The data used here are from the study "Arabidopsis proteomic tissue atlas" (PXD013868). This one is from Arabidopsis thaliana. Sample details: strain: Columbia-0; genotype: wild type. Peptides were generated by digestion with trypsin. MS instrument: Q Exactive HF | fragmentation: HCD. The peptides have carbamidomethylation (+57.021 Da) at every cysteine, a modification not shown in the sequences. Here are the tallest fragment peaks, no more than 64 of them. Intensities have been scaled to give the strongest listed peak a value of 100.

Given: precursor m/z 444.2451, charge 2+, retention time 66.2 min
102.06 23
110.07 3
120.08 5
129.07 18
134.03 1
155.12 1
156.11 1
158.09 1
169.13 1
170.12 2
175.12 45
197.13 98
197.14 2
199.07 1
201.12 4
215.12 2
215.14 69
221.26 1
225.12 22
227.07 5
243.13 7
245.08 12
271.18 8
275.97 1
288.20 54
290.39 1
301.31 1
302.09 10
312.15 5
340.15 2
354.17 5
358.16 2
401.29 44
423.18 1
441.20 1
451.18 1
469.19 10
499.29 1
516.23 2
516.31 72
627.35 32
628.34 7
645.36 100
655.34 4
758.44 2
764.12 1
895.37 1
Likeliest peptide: EIEDILR
Reliability: 75%
Lower-ranked matches: ELEDLLR 10%; ELEDIIR 10%
Precursor neutral mass: 886.476 Da
Annotation, assuming the first: {"a1": 102.06, "y1-NH3": 158.09, "y1": 175.12, "a2": 215.14, "b2-H2O": 225.12, "internal-ED-H2O": 227.07, "b2": 243.13, "internal-ED": 245.08, "y2-NH3": 271.18, "y2": 288.20, "b3-H2O": 354.17, "internal-IED": 358.16, "y3": 401.29, "b4-H2O": 469.19, "y4-NH3": 499.29, "y4": 516.31, "y5-H2O": 627.35, "y5": 645.36, "y6": 758.44}